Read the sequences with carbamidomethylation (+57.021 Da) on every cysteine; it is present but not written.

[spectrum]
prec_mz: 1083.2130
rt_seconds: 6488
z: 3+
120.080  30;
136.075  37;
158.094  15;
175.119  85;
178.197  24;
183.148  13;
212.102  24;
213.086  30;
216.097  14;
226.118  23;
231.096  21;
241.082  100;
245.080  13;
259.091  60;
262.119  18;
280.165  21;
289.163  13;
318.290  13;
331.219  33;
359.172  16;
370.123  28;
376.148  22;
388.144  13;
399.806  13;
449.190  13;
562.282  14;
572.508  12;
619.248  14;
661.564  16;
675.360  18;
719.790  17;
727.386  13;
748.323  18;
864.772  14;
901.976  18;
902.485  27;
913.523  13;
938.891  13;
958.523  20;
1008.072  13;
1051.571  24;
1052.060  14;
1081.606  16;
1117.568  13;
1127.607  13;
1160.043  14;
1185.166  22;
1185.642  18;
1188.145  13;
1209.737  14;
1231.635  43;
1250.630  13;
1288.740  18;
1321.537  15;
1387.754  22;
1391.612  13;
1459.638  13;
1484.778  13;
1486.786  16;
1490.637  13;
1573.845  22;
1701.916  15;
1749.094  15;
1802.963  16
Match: EEEEFNTGPLSVLTQSVK[Dimethyl]NNTQVLINCR - strong
PTMs: dimethylation on K18
Molecular formula: C138H227N39O49S
Error: -0.6 ppm
Backbone bonds with an ion: 16 of 27
Source protein: Small nuclear ribonucleoprotein Sm D2 (Snrpd2, P62317)
Residues: 20-47
Peak labels: 120.080 [imm(F)] | 158.094 [y1-NH3] | 175.119 [y1] | 216.097 [internal NT] | 231.096 [a2] | 241.082 [b2-H2O] | 259.091 [b2] | 262.119 [internal FN] | 370.123 [b3-H2O] | 449.190 [y3] | 562.282 [y4] | 675.360 [y5] | 901.976 [y15++] | 902.485 [y7] | 958.523 [y16++] | 1008.072 [y17++] | 1051.571 [y18++] | 1117.568 [y9] | 1185.166 [y21++] | 1231.635 [y10] | 1387.754 [y11] | 1486.786 [y26-NH3++] | 1573.845 [y13] | 1701.916 [y14] | 1802.963 [y15]

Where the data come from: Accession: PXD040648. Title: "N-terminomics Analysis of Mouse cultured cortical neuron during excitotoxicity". Material from Mus musculus was analysed. Experimental condition: strain: C57BL/6; material: primary cortical neurons (embryonic, 7 days in vitro); medium: neurobasal medium with B27; extract: N-terminal peptide enrichment (TAILS); fraction: fraction 2. Proteins were proteolysed with trypsin. The instrument in this experiment was LTQ Orbitrap; ions were fragmented by HCD.